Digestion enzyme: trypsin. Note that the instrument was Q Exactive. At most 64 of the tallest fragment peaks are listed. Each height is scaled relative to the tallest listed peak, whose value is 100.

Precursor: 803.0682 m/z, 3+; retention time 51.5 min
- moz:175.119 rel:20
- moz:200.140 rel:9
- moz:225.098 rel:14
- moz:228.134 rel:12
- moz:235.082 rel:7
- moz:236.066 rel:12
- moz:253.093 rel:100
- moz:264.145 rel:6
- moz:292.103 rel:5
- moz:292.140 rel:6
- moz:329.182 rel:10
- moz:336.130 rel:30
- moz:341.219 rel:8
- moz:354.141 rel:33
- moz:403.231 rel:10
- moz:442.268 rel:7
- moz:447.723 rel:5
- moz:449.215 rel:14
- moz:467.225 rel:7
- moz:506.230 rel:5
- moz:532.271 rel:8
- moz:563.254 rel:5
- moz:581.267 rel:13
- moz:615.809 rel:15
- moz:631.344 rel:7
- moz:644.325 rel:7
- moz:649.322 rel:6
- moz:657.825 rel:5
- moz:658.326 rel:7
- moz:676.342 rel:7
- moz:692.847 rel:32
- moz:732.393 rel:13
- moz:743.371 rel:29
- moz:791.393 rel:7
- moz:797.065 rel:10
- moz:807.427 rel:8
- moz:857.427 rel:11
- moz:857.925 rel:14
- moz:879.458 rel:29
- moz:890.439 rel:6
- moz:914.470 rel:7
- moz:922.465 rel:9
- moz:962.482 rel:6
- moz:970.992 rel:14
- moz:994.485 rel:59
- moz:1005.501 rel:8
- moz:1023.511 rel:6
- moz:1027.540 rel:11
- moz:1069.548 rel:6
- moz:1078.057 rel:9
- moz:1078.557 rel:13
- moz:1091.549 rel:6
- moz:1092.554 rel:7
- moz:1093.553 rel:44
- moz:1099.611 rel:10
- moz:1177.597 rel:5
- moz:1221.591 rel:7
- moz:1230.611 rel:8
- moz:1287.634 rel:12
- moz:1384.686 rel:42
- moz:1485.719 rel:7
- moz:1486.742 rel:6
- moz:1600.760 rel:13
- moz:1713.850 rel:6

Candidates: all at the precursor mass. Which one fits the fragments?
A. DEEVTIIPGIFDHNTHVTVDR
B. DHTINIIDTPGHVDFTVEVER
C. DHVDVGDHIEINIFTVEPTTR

B

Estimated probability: 0.99
Peak annotations:
y1: 175.119
y3: 403.231
y4: 532.271
y5: 631.344
y6: 732.393
y7: 879.458
y8: 994.485
y9: 1093.553
y10: 1230.611
y10²⁺: 615.809
y11: 1287.634
y11²⁺: 644.325
y12: 1384.686
y12²⁺: 692.847
y13²⁺: 743.371
y14: 1600.760
y15: 1713.850
y15²⁺: 857.427
y17²⁺: 970.992
y18²⁺: 1027.540
y19²⁺: 1078.057
b2: 253.093
b3: 354.141
b4: 467.225
b5: 581.267
b8: 922.465
b9: 1023.511
b12²⁺: 657.825
y17-NH3²⁺: 962.482
y19-NH3²⁺: 1069.548
b2-H2O: 235.082
b3-H2O: 336.130
b4-H2O: 449.215
b5-H2O: 563.254
b6-H2O: 676.342
b9-H2O: 1005.501
a2: 225.098
prec-H2O³⁺: 797.065
int(IN-CO): 200.140
int(IN): 228.134
int(PGH): 292.140
int(TIN): 329.182
int(INI): 341.219
int(TINI): 442.268
b12²⁺ M+1: 658.326
y15²⁺ M+1: 857.925
y19²⁺ M+1: 1078.557